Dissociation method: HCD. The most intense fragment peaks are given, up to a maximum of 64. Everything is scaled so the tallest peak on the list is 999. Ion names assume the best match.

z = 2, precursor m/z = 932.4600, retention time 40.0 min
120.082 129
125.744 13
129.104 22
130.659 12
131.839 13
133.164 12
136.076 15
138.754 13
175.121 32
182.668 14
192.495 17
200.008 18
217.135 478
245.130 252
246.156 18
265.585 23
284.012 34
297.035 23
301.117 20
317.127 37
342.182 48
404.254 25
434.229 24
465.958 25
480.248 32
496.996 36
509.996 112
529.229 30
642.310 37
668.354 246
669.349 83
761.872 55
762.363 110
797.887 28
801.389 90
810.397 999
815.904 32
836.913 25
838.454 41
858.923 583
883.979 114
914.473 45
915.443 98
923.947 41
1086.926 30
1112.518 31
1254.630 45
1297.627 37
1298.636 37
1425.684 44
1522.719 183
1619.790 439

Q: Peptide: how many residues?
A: Peptide length = 18 residues.

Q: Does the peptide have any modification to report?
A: No modifications to list.

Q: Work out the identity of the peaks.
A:
y1 175.12
y2 246.16
y6 668.35
y8 838.45
y12 1297.63
y14 1425.68
y15 1522.72
y15^2+ 761.87
y16 1619.79
y16^2+ 810.40
y17^2+ 858.92
b2 245.13
b3 342.18
y16-H2O^2+ 801.39
a2 217.14
prec-NH3^2+ 923.95
int. ENG 301.12
imm(F) 120.08
y12 iso1 1298.64

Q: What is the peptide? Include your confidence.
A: FPPPGASEENGLPHTSAR
Conf.: firm, 99%

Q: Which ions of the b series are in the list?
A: b2 and b3.

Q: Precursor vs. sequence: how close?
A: Since the calculated m/z is 932.4528, the error works out to +7.7 ppm.

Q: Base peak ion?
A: m/z 810.397 is y16^2+: the last 16 residues (PPGASEENGLPHTSAR), charge 2+.

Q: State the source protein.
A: Short transient receptor potential channel 4-associated protein (TRPC4AP, Q8TEL6), residues 355 to 372.